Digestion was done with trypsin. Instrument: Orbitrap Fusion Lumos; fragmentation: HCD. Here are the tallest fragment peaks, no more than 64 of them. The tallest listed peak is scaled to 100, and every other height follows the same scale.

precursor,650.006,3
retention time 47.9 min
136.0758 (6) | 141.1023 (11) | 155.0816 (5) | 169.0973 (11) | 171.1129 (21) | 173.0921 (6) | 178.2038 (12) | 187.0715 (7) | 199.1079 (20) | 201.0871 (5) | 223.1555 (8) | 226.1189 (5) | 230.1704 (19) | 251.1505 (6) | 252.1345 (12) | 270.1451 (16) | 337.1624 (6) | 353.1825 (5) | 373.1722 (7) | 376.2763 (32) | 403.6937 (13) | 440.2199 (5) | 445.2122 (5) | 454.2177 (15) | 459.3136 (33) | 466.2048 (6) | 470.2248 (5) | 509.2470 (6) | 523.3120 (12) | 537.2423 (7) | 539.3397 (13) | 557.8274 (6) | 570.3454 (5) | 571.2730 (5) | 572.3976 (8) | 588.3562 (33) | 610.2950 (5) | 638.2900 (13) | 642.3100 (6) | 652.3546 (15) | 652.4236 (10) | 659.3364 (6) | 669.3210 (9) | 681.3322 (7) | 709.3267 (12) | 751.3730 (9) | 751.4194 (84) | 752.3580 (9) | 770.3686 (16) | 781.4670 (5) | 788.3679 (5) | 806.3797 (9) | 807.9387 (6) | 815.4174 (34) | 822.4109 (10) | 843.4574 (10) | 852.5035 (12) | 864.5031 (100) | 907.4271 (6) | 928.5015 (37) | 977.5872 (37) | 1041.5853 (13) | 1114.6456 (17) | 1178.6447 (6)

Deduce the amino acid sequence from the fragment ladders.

Precursor at m/z 650.006 and 3+, hence neutral mass 1946.996 Da.

The y ions, taken from the C-terminus, build up from water plus a proton (19.018):
y1 376.2763: +357.2585 = K(+229.16)
y2 523.3120: +147.0357 = M(+15.99)
y3 652.3546: +129.0426 = E
y4 815.4174: +163.0628 = Y
y5 928.5015: +113.0841 = L/I
y6 1041.5853: +113.0838 = L/I
y7 1178.6447: +137.0594 = H
Step from the last y ion to MH+: 769.36 = an unassigned stretch

With a proton (1.007) as the starting point, the b ladder from the N-terminus reads:
b2 199.1079: +198.1006 = a gap that may be P + T (this step gives no order)
b3 270.1451: +71.0372 = A
b 571.2730: +301.1279 = an unassigned stretch
b 642.3100: +71.0370 = A
b 770.3686: +128.0586 = Q
b 907.4271: +137.0585 = H

Reading, N- to C-terminus: (198.1006 Da)A(301.1279 Da)AQHLLYEM(+15.99)K(+229.16) (unresolved stretches are given as masses). Each L may be isoleucine.

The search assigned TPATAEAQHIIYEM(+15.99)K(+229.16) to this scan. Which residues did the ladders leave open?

- TP: calculated 198.100, observed 198.1006
- TAE: calculated 301.127, observed 301.1279
The whole peptide comes to 1946.997 Da, against 1946.996 measured.

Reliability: almost certain, 99%
What each peak is:
864.5031,y5-CH4SO
751.4194,y4-CH4SO
977.5872,y6-CH4SO
928.5015,y5
815.4174,y4
459.3136,y2-CH4SO
588.3562,y3-CH4SO
376.2763,y1
171.1129,a2
199.1079,b2
230.1704,tag ion
1114.6456,y7-CH4SO
770.3686,b8
270.1451,b3
454.2177,b9++
652.3546,y3
1041.5853,y6
523.3120,y2
252.1345,b3-H2O
752.3580,b8-H2O
373.1722,ATAE internal
907.4271,b9
337.1624,AQH internal
1178.6447,y7
136.0758,Imm-Y
466.2048,EAQH internal
642.3100,b7
470.2248,PATAE internal
445.2122,b9-H2O++
353.1825,b4-H2O
571.2730,b6